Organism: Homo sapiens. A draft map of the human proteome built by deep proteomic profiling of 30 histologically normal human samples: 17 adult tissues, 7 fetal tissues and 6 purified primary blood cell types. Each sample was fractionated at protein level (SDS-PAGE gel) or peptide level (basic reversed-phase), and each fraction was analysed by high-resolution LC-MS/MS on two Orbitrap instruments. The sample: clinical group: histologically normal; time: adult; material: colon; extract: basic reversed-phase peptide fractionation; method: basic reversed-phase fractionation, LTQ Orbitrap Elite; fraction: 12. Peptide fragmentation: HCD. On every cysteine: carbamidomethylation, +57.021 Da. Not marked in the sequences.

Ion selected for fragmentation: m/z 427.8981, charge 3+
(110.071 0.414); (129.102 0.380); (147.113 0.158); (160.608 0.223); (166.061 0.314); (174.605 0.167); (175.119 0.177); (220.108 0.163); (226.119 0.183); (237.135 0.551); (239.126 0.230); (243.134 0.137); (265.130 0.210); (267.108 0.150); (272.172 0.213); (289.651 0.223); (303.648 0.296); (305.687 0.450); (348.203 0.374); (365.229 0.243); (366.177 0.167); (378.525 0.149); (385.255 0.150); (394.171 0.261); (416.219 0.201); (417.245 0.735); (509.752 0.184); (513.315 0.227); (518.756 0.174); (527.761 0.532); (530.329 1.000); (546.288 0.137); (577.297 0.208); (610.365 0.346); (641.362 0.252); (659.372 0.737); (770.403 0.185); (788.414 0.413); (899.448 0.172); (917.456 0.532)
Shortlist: {"KVHEEEIREL": "99%"}
Modified residues: none; Molecular formula: C55H92N16O19; Calculated mass: 1280.6725 Da; Precursor error: +0.0 ppm; Intensity explained: 64%; Bonds covered: 7 of 9; Protein's organism: Homo sapiens; Neutral mass: 1280.672 Da
Assigned peaks:
y4: 530.33
y5: 659.37
y3: 417.25
int(VH): 237.14
y8^2+: 527.76
y7: 917.46
Imm-H: 110.07
y6: 788.41
b3-NH3: 348.20
b5-NH3^2+: 303.65
y5-H2O: 641.36
b3: 365.23
b4-NH3^2+: 239.13
y9^2+: 577.30
y6-H2O: 770.40
y8-H2O^2+: 518.76
y7-H2O: 899.45
b3-NH3^2+: 174.61
int(VHE): 366.18
int(HE): 267.11
y2-H2O: 243.13